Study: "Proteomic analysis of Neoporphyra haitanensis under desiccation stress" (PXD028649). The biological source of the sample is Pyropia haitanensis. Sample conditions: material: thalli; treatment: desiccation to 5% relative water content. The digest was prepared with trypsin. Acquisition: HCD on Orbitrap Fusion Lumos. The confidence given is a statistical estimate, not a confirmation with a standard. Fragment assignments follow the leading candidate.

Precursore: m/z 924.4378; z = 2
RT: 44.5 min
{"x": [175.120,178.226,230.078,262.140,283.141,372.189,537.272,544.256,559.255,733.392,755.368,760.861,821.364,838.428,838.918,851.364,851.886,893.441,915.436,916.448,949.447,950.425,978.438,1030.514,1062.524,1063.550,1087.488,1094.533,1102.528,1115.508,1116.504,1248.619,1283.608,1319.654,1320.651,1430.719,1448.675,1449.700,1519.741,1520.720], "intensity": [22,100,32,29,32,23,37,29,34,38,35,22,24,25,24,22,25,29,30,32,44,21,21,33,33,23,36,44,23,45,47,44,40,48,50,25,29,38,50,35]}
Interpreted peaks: no assignments
Assignment: no reliable match